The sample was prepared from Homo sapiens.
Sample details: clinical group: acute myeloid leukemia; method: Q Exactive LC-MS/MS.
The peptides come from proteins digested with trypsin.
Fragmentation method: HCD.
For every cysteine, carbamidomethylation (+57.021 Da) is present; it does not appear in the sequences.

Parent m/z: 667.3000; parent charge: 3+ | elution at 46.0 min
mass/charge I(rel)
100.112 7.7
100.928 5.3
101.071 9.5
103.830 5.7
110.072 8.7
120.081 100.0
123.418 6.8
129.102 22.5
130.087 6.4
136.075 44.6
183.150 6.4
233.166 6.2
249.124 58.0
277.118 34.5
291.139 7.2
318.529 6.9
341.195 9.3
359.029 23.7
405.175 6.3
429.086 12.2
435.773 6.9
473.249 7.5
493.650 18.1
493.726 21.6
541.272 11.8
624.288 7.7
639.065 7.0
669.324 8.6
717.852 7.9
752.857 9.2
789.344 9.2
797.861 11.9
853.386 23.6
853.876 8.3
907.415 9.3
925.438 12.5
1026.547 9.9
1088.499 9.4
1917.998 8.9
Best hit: FEQSASNFYQQQAEGHK with an M+1 precursor, 0.75; FEQSASN(deam)FYQQQAEGHK, 0.05; FEQ(deam)SASNFYQQQAEGHK, 0.05
Protein: Bridging integrator 2 (BIN2, Q9UBW5)
Residues: 43-59
Matched peaks under the best match:
101.07 → imm. Q
110.07 → imm. H
120.08 → imm. F
129.10 → y1-18
130.09 → y1-17
136.08 → imm. Y
249.12 → a2
277.12 → b2
341.20 → y3
405.18 → b3
541.27 → y5
669.32 → y6
789.34 → y14-17^2
797.86 → y14^2
853.39 → y15-17^2
925.44 → y8
1088.50 → y9